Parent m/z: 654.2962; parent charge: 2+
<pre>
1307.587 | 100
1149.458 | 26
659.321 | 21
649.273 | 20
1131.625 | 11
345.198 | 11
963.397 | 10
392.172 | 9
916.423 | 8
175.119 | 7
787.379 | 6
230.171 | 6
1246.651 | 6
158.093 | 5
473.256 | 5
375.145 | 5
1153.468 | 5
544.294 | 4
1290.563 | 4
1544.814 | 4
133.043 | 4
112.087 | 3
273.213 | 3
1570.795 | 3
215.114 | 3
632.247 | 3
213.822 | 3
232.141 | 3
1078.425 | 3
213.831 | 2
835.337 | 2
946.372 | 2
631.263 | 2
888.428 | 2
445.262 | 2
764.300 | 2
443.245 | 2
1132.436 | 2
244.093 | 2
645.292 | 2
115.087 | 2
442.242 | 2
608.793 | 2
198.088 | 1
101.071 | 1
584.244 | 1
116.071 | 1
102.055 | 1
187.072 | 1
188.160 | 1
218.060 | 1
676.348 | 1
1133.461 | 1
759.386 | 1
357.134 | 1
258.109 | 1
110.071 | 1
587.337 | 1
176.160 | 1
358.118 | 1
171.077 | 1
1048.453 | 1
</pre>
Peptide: (+229.16)-DQADQEC(+57.02)GR
Estimated probability: 99%
PTMs: a TMT 6/10/11-plex tag on the N-terminus and carbamidomethylation on C7
Monoisotopic mass: 1306.5775 Da
Error: +0.3 ppm
Explained intensity: 72%
Bonds covered: 8 of 8
Order not shown by the fragments: none
Ion assignments:
precursor: 1307.587
b4: 659.321
y5: 649.273
b1: 345.198
y8: 963.397
y3: 392.172
b6: 916.423
y1: 175.119
b5: 787.379
cleaved tag: 230.171
y1-NH3: 158.093
b2: 473.256
y3-NH3: 375.145
b3: 544.294
immonium C(cam): 133.043
immonium R-NH3: 112.087
y2-NH3: 215.114
y5-NH3: 632.247
y2: 232.141
y7: 835.337
y8-NH3: 946.372
y5-H2O: 631.263
a6: 888.428
a2: 445.262
y6: 764.300
precursor-H2O 2+: 645.292
immonium Q: 101.071
immonium E: 102.055
a5: 759.386

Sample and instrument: The sample analysed here came from Homo sapiens. Experimental condition: material: esophageal biopsy; multiplexed: Barrett's esophagus, paired adjacent normal and non-Barrett's control biopsies. Enzyme: trypsin. Acquisition instrument: Q Exactive HF-X. Note that fragments of known charge are reported as if singly charged.